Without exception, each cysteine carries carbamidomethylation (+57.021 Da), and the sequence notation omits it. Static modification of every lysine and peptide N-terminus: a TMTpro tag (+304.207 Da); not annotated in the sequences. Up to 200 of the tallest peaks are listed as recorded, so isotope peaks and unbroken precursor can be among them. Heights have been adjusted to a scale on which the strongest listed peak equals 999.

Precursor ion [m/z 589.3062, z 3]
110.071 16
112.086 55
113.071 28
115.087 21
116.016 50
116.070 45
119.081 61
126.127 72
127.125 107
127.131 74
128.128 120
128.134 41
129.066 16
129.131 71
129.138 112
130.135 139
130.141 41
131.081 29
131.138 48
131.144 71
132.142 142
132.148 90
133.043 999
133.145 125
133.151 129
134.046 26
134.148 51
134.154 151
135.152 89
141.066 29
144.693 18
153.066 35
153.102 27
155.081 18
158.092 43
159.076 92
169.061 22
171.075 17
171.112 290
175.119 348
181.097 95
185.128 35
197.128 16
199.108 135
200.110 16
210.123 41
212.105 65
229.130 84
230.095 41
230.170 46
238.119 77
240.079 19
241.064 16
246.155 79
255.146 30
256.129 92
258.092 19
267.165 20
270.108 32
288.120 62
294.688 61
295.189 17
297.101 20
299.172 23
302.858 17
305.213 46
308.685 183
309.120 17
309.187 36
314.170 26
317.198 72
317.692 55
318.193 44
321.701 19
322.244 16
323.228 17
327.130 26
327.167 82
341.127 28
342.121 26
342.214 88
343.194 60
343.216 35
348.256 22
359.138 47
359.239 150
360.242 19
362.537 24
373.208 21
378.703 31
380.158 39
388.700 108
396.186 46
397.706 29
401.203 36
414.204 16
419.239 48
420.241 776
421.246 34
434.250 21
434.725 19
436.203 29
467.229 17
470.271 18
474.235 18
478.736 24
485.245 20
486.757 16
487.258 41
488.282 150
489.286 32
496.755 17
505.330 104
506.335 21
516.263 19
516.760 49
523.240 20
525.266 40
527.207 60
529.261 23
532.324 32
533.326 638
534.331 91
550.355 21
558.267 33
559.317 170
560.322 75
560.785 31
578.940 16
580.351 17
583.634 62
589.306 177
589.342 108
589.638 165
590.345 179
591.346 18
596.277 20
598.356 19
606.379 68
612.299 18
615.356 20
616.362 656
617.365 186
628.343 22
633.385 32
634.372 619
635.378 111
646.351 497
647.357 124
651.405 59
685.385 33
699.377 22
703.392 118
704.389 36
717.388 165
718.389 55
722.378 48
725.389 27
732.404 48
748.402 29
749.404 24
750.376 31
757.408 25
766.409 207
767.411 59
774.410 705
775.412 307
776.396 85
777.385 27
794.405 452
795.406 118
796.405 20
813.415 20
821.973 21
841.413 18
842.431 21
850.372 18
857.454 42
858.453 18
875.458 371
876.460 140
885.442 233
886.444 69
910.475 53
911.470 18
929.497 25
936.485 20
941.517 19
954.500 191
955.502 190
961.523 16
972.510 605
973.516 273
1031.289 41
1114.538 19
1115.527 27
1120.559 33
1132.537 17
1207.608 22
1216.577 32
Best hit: DLTCPTGASAELAR (0.99)
Modifications: only the fixed ones | Formula: C67[13C]7H125N19[15N]2O26S | Monoisotopic mass: 1764.9001 Da | Backbone bonds with an ion: 13 of 13 | From protein: Carnosine synthase 1 (CARNS1, A5YM72) | Location: 72-85 | Organism: Homo sapiens | Measured neutral mass: 1764.897 Da | Order not fixed by the main ion series: none
Peak assignments: y1 (175.119), y2 (246.155), y3 (359.239), y4 (488.282), y5 (559.317), y6 (646.351), y7 (717.388), y8 (774.410), y9 (875.458), y10 (972.510), y10²⁺ (486.757), y11 (1132.537), b1 (420.241), b2 (533.326), b3 (634.372), b4 (794.405), b8 (1120.559), y1-NH3 (158.092), y2-NH3 (229.130), y3-NH3 (342.214), y4-H2O (470.271), y6-H2O (628.343), y7-H2O (699.377), y8-H2O²⁺ (378.703), y9-H2O (857.454), y10-H2O (954.500), y11-H2O (1114.538), b3-H2O (616.362), b4-H2O (776.396), a2 (505.330), a3 (606.379), a4 (766.409), precursor-NH3³⁺ (583.634), precursor³⁺ (589.306), GA internal (129.066), TG-CO internal (131.081), TG-H2O internal (141.066), TG internal (159.076), PT-CO internal (171.112), PT-H2O internal (181.097), LA internal (185.128), PT internal (199.108), CP-CO internal (230.095), PTG-H2O internal (238.119), PTG internal (256.129), CP internal (258.092), SAE-H2O internal (270.108), SAE internal (288.120), AEL internal (314.170), PTGA internal (327.167), TCP-H2O internal (341.127), TCP internal (359.138), SAEL internal (401.203), R-NH3 immonium (112.086), C(cam) immonium (133.043), tag ion (305.213), reporter ion (126.127), reporter ion (127.125), reporter ion (127.131), reporter ion (128.128), reporter ion (128.134), reporter ion (129.131), reporter ion (129.138), reporter ion (130.135), reporter ion (130.141), reporter ion (131.138), reporter ion (131.144), reporter ion (132.142), reporter ion (132.148), reporter ion (133.145), reporter ion (133.151), reporter ion (134.148), reporter ion (134.154), reporter ion (135.152), C(cam) immonium M+1 (134.046), PT internal M+1 (200.110), y3-NH3 M+1 (343.216), y3 M+1 (360.242), b1 M+1 (421.246), y4 M+1 (489.286), a2 M+1 (506.335), b2 M+1 (534.331), y5 M+1 (560.322), precursor³⁺ M+1 (589.638), b3-H2O M+1 (617.365), b3 M+1 (635.378), y6 M+1 (647.357), y7 M+1 (718.389), a4 M+1 (767.411), y8 M+1 (775.412), b4 M+1 (795.406), b4 M+2 (796.405), y9-H2O M+1 (858.453), y9 M+1 (876.460), y10-H2O M+1 (955.502), y10 M+1 (973.516)

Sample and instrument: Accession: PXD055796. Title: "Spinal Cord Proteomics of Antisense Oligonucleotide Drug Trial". The biological material was derived from Homo sapiens. Protease: trypsin. The instrument in this experiment was Orbitrap Astral; ions were fragmented by HCD.